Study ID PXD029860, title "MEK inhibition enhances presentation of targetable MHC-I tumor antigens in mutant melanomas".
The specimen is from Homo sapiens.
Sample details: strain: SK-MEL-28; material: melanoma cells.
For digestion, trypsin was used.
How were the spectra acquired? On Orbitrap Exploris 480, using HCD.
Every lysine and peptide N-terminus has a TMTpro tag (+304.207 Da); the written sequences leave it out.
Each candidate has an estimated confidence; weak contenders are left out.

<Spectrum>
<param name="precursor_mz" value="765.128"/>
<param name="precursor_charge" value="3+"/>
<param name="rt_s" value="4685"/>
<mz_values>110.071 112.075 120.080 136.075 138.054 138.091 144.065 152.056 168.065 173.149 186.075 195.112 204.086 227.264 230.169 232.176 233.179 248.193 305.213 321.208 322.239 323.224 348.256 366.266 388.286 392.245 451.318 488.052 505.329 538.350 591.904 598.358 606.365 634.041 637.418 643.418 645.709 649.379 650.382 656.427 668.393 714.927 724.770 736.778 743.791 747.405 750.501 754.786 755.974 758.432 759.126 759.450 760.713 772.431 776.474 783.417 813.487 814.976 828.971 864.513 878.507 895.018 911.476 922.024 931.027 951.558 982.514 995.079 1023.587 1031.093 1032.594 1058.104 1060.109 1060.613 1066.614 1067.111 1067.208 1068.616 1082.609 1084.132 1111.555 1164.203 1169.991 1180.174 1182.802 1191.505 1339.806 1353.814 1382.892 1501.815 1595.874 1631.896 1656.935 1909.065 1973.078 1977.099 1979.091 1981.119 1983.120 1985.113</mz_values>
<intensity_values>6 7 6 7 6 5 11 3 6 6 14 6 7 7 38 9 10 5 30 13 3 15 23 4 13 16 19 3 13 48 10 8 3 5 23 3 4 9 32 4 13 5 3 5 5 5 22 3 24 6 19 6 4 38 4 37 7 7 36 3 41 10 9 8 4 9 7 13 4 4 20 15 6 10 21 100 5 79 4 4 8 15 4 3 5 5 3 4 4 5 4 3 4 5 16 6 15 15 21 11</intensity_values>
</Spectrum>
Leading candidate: SLYDQAEKLVSK
Reliability: 99%
Other possibilities: -
Calculated monoisotopic mass: 2292.3511 Da
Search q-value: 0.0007
Protein: 26S proteasome non-ATPase regulatory subunit 3 (PSMD3, O43242)
Taxon: Homo sapiens
Residues the ladder does not order: none
Interpreted peaks: 136.075 immonium Y, 305.213 cleaved tag, 392.245 b1, 451.318 y1, 505.329 b2, 538.350 y2, 591.904 y5²⁺, 637.418 y3, 650.382 b3-H2O, 656.427 y6²⁺, 668.393 b3, 750.501 y4, 755.974 y8²⁺, 759.450 prec-NH3³⁺, 772.431 b8²⁺, 783.417 b4, 813.487 y9²⁺, 828.971 b9²⁺, 878.507 b10²⁺, 895.018 y10²⁺, 911.476 b5, 922.024 b11²⁺, 951.558 y11²⁺, 982.514 b6, 1111.555 b7, 1182.802 y5, 1382.892 y7, 1656.935 b9